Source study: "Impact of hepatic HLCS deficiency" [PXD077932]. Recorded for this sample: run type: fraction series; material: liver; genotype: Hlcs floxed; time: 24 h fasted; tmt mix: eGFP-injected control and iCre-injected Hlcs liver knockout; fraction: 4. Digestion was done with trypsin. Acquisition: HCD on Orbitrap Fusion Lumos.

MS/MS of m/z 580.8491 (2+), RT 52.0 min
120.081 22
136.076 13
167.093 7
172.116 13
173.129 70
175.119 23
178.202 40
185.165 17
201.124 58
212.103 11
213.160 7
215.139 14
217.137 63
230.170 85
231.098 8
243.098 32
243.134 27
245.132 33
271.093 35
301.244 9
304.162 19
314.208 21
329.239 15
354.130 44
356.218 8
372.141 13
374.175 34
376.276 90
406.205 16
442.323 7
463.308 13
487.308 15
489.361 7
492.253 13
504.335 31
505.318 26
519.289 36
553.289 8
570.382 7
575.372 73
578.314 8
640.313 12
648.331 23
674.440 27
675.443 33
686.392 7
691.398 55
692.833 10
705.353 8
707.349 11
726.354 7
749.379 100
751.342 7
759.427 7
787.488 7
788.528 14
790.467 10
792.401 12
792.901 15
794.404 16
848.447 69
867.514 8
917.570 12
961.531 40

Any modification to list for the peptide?
Yes. Mods: a TMT 6/10/11-plex tag on K8.

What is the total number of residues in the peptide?
Number of residues: 8.

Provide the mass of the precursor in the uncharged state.
Multiplying (m/z − 1.00728) by 2 gives a neutral mass of 1159.684 Da.

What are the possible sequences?
MLELVAQK[TMT6plex] [0.99]

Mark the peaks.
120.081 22 none
136.076 13 none
167.093 7 none
172.116 13 none
173.129 70 none
175.119 23 none
178.202 40 none
185.165 17 none
201.124 58 none
212.103 11 none
213.160 7 none
215.139 14 none
217.137 63 a2
230.170 85 intact tag
231.098 8 none
243.098 32 none
243.134 27 none
245.132 33 b2
271.093 35 none
301.244 9 none
304.162 19 none
314.208 21 none
329.239 15 none
354.130 44 none
356.218 8 internal LEL
372.141 13 none
374.175 34 b3
376.276 90 y1
406.205 16 none
442.323 7 none
463.308 13 none
487.308 15 y2-NH3
489.361 7 none
492.253 13 none
504.335 31 y2
505.318 26 none
519.289 36 none
553.289 8 none
570.382 7 none
575.372 73 y3
578.314 8 none
640.313 12 none
648.331 23 none
674.440 27 y4
675.443 33 none
686.392 7 none
691.398 55 none
692.833 10 none
705.353 8 none
707.349 11 none
726.354 7 none
749.379 100 none
751.342 7 none
759.427 7 none
787.488 7 none
788.528 14 none
790.467 10 none
792.401 12 none
792.901 15 none
794.404 16 none
848.447 69 none
867.514 8 none
917.570 12 none
961.531 40 none